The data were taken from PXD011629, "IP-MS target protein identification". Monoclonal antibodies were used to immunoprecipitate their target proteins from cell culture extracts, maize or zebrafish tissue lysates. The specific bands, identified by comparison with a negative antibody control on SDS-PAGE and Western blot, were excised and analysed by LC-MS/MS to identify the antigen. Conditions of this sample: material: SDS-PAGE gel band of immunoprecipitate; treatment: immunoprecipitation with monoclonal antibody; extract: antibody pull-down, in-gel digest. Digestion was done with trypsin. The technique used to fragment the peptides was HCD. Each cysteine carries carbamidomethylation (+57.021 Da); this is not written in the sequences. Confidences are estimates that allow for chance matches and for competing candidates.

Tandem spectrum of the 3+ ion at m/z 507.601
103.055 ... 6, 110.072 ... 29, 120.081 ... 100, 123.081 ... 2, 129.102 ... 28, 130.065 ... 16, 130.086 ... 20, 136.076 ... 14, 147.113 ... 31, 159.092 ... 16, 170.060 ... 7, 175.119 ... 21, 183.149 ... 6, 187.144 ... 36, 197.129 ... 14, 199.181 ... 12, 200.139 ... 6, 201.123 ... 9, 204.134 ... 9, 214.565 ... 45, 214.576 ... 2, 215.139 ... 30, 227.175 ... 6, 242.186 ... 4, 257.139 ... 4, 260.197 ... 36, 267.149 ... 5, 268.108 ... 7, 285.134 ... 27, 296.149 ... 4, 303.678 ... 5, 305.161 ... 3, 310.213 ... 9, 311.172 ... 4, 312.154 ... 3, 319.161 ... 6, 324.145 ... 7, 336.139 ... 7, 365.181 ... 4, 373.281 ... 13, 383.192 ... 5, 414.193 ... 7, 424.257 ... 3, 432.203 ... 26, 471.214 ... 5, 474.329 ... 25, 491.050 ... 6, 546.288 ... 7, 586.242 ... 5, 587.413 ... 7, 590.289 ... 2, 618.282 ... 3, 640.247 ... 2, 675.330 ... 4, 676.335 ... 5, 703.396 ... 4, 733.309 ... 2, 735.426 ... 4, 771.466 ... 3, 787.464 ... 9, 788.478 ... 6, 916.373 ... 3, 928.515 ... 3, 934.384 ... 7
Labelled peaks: y1 +K (147.113); y2 +L (260.197); y3 +I (373.281); y3^2 (187.144); y4 +T (474.329); y5 +L (587.413); b3 +FFH (432.203); b4 +W (618.282); b5 +N[Deamidated] (733.309); b7 +SN (934.384); y1-H2O (129.102); y1-NH3 (130.086); y2-H2O (242.186); y7-NH3 (771.466); b3-H2O (414.193); b7-H2O (916.373); a2 (267.149); a4 (590.289); internal LT-H2O (197.129); internal IL-CO (199.181); internal LT (215.139); internal IL (227.175); internal FH-CO (257.139); internal FH (285.134); internal HW-CO (296.149); internal HW (324.145); internal FHW (471.214); internal FHWN[Deamidated] (586.242); immonium H (110.072); immonium F (120.081); immonium W (159.092)
Best match: FFHWN[Deamidated]SNLTILK - 90%
Elemental formula: C74H105N17O18
Share of listed intensity explained: 67%
Residues whose order the peaks leave open: F1-H3, S6-N7